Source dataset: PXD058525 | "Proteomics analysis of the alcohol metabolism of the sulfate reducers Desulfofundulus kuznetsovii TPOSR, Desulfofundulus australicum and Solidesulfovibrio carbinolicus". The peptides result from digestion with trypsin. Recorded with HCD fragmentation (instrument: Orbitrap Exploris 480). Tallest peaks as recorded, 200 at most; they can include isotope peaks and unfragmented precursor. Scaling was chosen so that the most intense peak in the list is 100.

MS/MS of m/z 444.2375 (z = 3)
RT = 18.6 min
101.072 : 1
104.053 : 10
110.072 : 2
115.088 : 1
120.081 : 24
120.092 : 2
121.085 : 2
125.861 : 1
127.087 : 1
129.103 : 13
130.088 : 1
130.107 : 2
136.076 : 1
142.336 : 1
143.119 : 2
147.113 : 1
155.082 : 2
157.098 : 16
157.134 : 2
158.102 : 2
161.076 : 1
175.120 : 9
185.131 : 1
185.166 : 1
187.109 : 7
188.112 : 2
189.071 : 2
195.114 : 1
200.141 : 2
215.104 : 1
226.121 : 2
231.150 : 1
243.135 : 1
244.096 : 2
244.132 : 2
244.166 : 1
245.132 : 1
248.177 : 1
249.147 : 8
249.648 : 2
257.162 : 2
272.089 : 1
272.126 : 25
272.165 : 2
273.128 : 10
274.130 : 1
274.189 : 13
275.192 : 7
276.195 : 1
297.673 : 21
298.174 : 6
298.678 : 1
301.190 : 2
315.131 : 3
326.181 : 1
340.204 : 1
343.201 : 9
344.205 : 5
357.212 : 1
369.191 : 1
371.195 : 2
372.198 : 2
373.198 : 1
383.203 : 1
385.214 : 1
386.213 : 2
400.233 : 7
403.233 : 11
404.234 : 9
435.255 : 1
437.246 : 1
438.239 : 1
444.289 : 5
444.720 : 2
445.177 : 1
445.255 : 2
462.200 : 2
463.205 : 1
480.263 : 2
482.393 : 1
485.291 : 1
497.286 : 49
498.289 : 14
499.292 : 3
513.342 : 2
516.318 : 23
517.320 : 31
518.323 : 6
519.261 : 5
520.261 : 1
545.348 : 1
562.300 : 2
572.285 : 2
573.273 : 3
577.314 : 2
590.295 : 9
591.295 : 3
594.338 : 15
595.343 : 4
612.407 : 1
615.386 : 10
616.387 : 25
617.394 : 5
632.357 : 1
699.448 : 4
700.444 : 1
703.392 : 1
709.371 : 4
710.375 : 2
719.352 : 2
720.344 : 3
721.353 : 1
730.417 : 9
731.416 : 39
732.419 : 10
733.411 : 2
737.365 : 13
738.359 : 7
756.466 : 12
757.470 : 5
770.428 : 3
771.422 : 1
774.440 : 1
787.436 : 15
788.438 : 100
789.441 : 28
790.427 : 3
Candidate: KFNEAFPPGPAR
Chance of being right: 0.99
Formula: C62H91N17O16 | Calculated mass: 1329.6830 Da | Intensity explained: 29% | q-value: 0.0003 | From protein: YkgJ family cysteine cluster protein (C3Y92_02885, A0A4P6HK66) | Position in protein: 61-72 | Order not fixed by the main ion series: K1-E4, G9-A11
Assigned peaks: 120.081: immonium F, 121.085: immonium F isotope, 175.120: y(1), 226.121: internal-GPA, 248.177: a(2), 249.147: y(5)++, 249.648: y(5)++ isotope, 297.673: y(6)++, 298.174: y(6)++ isotope, 298.678: y(6)++ 2nd isotope, 315.131: internal-NEA, 326.181: y(3)-NH3, 383.203: y(4)-NH3, 400.233: y(4), 438.239: prec-H2O+++, 462.200: internal-FNEA, 463.205: internal-FNEA isotope, 480.263: y(5)-NH3, 497.286: y(5), 498.289: y(5) isotope, 499.292: y(5) 2nd isotope, 519.261: b(4), 520.261: b(4) isotope, 562.300: a(5), 572.285: b(5)-H2O, 573.273: b(5)-NH3, 577.314: y(6)-NH3, 590.295: b(5), 591.295: b(5) isotope, 594.338: y(6), 595.343: y(6) isotope, 709.371: a(6), 710.375: a(6) isotope, 719.352: b(6)-H2O, 720.344: b(6)-NH3, 721.353: b(6)-NH3 isotope, 737.365: b(6)
Looks chimeric with: MGSVLVGPK, charge 2, m/z 444.26; its peaks: 147.113: y(1), 189.071: b(2), 244.166: y(2), 301.190: y(3), 513.342: y(5), 612.407: y(6), 699.448: y(7), 756.466: y(8)